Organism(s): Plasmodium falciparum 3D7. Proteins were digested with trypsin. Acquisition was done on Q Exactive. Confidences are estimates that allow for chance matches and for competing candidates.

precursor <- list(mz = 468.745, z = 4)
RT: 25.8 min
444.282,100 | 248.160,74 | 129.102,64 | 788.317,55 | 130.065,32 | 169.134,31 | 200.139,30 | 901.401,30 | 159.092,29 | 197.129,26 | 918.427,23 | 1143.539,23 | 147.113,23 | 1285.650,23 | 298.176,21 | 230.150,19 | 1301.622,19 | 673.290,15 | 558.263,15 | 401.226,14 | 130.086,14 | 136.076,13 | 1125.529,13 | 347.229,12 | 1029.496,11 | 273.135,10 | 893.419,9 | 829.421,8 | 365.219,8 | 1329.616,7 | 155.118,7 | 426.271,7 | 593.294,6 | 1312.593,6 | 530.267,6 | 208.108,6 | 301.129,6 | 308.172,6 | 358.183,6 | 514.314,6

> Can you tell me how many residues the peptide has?
A total of 17 residues.

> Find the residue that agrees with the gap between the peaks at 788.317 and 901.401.
The match is leucine or isoleucine (L/I): gap 113.084, residue mass 113.084.

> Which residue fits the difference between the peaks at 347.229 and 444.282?
Subtraction gives 97.053, which matches the residue mass of proline (P) (97.053).

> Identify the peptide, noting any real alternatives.
GRGSAEDDLKNWVPVTK
Probability correct: 0.99

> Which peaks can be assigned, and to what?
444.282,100 y4 | 248.160,74 y2 | 129.102,64 y1-H2O | 788.317,55 b8 | 130.065,32 ? | 169.134,31 internal-VP-CO | 200.139,30 ? | 901.401,30 b9 | 159.092,29 imm(W) | 197.129,26 internal-VP | 918.427,23 ? | 1143.539,23 b11 | 147.113,23 y1 | 1285.650,23 ? | 298.176,21 internal-PVT | 230.150,19 y2-H2O | 1301.622,19 a12 | 673.290,15 b7 | 558.263,15 b6 | 401.226,14 ? | 130.086,14 y1-NH3 | 136.076,13 ? | 1125.529,13 b11-H2O | 347.229,12 y3 | 1029.496,11 b10 | 273.135,10 internal-NW-CO | 893.419,9 ? | 829.421,8 ? | 365.219,8 y6++ | 1329.616,7 b12 | 155.118,7 ? | 426.271,7 y4-H2O | 593.294,6 ? | 1312.593,6 b12-NH3 | 530.267,6 a6 | 208.108,6 ? | 301.129,6 internal-NW | 308.172,6 ? | 358.183,6 b4 | 514.314,6 ?

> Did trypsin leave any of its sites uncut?
n = 2; after R2 and K10.

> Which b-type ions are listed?
b4, b6, b7, b8, b9, b10, b11 and b12.

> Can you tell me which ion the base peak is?
m/z 444.282 corresponds to y4, i.e. the last 4 residues (PVTK), charge 1+.

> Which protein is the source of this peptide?
Small ribosomal subunit protein uS5 (PF3D7_1447000, Q8IL02), residues 30 to 46.